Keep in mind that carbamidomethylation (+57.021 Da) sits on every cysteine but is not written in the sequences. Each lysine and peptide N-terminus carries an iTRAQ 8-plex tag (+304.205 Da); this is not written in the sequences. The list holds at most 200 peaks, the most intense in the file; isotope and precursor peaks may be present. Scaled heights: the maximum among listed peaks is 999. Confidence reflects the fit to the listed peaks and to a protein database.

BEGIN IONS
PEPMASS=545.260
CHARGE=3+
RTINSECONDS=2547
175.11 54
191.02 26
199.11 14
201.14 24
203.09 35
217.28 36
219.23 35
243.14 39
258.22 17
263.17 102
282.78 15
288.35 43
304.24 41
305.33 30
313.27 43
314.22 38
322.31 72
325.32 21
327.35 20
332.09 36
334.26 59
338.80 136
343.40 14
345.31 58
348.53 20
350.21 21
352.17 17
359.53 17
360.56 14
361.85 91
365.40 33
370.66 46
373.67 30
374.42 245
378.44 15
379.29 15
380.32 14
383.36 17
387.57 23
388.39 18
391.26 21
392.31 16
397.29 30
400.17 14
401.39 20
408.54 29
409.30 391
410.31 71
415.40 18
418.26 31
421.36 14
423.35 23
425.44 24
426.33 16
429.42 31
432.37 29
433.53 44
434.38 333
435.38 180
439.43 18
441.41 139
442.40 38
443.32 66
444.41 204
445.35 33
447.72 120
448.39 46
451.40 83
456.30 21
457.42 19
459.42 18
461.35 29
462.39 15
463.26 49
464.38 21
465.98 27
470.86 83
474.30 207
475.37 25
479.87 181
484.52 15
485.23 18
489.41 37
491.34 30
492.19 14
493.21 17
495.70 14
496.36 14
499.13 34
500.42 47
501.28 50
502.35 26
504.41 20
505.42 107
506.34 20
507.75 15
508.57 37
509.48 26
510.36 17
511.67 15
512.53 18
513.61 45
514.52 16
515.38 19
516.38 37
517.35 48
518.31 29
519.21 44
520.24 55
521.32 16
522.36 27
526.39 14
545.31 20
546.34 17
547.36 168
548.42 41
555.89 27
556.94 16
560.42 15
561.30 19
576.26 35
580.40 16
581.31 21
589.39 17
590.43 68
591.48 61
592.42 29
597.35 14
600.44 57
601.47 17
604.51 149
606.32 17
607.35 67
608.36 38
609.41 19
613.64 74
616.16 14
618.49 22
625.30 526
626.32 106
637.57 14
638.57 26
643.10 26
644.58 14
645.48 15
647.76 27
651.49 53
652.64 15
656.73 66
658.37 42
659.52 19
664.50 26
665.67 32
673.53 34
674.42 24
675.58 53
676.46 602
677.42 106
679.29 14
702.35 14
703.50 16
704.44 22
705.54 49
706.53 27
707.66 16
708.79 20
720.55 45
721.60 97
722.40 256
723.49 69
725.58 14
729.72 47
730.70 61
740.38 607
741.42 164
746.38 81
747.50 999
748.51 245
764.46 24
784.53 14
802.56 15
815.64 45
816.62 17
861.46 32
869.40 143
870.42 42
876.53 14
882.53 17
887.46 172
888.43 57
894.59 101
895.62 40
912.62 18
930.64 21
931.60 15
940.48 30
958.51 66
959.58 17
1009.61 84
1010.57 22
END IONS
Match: EIEAFDSESM(ox)R 99%
Molecular formula: C61[13C]7H108N17[15N]O26S
Bonds covered: 9 of 10
Measured neutral mass: 1632.758 Da
Order not shown by the fragments: S7-E8
Labelled peaks: 175.11 is y1, 322.31 is y2, 338.80 is b3++, 361.85 is y6-H2O++, 374.42 is b4++, 409.30 is y3, 410.31 is y3 iso1, 434.38 is b1, 444.41 is y7++, 447.72 is b5++, 470.86 is y8-H2O++, 479.87 is y8++, 505.42 is b6++, 547.36 is b2, 548.42 is b2 iso1, 604.51 is b8-H2O++, 625.30 is y5, 626.32 is y5 iso1, 676.46 is b3, 677.42 is b3 iso1, 721.60 is b10-H2O++, 722.40 is y6-H2O, 723.49 is y6-H2O iso1, 740.38 is y6, 741.42 is y6 iso1, 747.50 is b4, 748.51 is b4 iso1, 869.40 is y7-H2O, 887.46 is y7, 888.43 is y7 iso1, 894.59 is b5, 895.62 is b5 iso1, 958.51 is y8, 959.58 is y8 iso1, 1009.61 is b6, 1010.57 is b6 iso1

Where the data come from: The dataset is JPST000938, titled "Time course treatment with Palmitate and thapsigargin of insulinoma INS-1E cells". Organism of origin: Rattus rattus. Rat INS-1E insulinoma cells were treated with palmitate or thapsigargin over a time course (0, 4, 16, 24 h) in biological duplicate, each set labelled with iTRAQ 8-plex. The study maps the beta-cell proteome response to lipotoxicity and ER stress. Digestion protease: trypsin. MS/MS on LTQ Orbitrap Velos, fragmentation by CID. The fragment scans are low resolution (about ±0.5 m/z).